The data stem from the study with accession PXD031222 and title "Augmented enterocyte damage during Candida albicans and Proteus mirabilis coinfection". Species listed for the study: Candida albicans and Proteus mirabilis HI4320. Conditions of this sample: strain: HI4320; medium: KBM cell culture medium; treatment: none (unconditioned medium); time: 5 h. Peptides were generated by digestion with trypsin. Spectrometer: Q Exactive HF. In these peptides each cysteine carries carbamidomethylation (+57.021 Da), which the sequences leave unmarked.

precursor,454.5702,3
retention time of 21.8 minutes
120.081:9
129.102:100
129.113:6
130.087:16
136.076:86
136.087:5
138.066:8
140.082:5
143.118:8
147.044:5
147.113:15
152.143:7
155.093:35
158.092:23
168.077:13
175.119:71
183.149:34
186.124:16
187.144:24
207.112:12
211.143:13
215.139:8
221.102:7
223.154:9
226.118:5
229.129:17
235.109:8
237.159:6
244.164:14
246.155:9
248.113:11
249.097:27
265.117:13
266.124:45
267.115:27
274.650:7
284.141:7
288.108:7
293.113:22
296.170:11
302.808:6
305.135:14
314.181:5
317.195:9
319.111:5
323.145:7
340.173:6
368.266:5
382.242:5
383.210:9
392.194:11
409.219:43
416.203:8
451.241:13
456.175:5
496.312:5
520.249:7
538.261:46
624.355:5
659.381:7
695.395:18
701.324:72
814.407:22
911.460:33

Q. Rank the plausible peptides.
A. HQGKPLYEYAR
Assignment confidence: confident, 99%

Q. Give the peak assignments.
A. Imm-R 129.113 | Imm-Y 136.076 | y1-17 158.092 | y1 175.119 | int PL-28 183.149 | int GK 186.124 | int YA-28 207.112 | int PL 211.143 | y2-17 229.129 | int YA 235.109 | y2 246.155 | b2-18 248.113 | b2-17 249.097 | int YE-28 265.117 | b2 266.124 | b5^2 274.650 | int YE 293.113 | b3-18 305.135 | int QGK 314.181 | b3 323.145 | y3-17 392.194 | y3 409.219 | b4 451.241 | int YEY 456.175 | y4-18 520.249 | y4 538.261 | y5 701.324 | y6 814.407 | y7 911.460

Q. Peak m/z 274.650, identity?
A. The identity of the m/z 274.650 peak is b5^2: the first 5 residues (HQGKP), charge 2+.

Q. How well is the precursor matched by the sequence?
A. With a calculated m/z of 454.5702, the error comes to 0.0 ppm.

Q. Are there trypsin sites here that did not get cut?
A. Zero missed sites.

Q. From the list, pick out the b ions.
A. b2, b3, b4 and b5.